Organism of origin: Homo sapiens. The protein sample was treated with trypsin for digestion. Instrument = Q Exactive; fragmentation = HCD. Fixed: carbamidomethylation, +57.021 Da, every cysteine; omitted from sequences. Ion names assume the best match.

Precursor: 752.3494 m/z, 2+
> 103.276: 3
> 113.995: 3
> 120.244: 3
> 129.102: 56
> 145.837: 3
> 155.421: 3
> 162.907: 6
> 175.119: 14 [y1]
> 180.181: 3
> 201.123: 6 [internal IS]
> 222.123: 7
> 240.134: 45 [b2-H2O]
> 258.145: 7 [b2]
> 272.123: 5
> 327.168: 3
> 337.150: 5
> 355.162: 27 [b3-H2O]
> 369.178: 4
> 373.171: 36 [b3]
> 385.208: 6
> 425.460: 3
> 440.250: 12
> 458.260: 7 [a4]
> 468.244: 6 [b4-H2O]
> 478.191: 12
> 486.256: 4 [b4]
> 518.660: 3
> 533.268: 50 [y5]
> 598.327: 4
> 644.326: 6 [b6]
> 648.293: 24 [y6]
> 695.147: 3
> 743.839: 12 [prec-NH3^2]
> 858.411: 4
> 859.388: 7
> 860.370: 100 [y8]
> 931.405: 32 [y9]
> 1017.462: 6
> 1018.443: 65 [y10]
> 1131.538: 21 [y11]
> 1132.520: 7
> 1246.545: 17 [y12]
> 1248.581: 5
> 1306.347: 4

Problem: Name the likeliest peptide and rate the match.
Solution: EKDISAPN[+0.9840]DGTAQ[+0.9840]R
Confidence: 98%

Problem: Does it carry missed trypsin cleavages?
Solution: The count is 1, after K2.

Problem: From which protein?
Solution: Tyrosyl-DNA phosphodiesterase 1 (TDP1, Q9NUW8), residues 113 to 126.